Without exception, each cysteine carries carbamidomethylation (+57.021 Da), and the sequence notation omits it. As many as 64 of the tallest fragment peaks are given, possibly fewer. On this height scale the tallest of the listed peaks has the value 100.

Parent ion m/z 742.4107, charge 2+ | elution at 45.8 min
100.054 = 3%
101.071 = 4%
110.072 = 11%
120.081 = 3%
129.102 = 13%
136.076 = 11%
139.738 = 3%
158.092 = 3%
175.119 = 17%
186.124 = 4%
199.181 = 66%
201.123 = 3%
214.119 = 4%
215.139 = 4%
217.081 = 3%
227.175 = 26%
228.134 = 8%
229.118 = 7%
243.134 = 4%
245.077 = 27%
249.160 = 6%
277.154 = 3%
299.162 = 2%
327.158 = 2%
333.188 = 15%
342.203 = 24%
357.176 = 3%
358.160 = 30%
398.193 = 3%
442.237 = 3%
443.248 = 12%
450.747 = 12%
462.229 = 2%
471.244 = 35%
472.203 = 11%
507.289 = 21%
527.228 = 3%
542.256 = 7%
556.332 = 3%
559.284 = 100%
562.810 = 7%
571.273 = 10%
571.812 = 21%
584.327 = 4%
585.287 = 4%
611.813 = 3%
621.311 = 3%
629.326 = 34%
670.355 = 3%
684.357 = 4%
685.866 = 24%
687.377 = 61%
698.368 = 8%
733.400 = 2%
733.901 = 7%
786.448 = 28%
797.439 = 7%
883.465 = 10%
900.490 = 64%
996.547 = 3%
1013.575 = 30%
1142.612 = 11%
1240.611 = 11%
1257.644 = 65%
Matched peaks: y1+ at 175.119, y3+ at 333.188, y4+ at 462.229, y5+ at 559.284, y6+ at 687.377, y7+ at 786.448, y8+ at 900.490, y8++ at 450.747, y9+ at 1013.575, y9++ at 507.289, y10+ at 1142.612, y10++ at 571.812, y11+ at 1257.644, y11++ at 629.326, y12++ at 685.866, b2+ at 227.175, b3+ at 342.203, b4+ at 471.244, b5+ at 584.327, b6+ at 698.368, b7+ at 797.439, y1-NH3+ at 158.092, y5-NH3+ at 542.256, y6-NH3+ at 670.355, y8-NH3+ at 883.465, y8-NH3++ at 442.237, y9-NH3+ at 996.547, y10-H2O++ at 562.810, y11-NH3+ at 1240.611, a2+ at 199.181, a4+ at 443.248, a5+ at 556.332, parent-H2O++ at 733.400, parent-NH3++ at 733.901, int(NV-CO) at 186.124, int(ID-CO) at 201.123, int(NV) at 214.119, int(EL-CO) at 215.139, int(DE-CO) at 217.081, int(LN) at 228.134, int(ID) at 229.118, int(EL) at 243.134, int(DE) at 245.077, int(ELN) at 357.176, int(IDE) at 358.160, int(DELN) at 472.203
Top candidate: IIDELNVKPEGTR, probability 99%
Mods: none; Monoisotopic mass: 1482.8042 Da; Mass error: +1.8 ppm; Bonds covered: 11 of 12; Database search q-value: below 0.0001; From protein: Collagen alpha-3(VI) chain (COL6A3, P12111); Order taken from the database: G11-T12

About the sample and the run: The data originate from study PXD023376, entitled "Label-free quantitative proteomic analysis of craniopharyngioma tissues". Material from Homo sapiens was analysed. Sample conditions: material: tumor tissue; clinical group: adamantinomatous craniopharyngioma. Digest: trypsin. Data were collected with HCD fragmentation on Q Exactive Plus.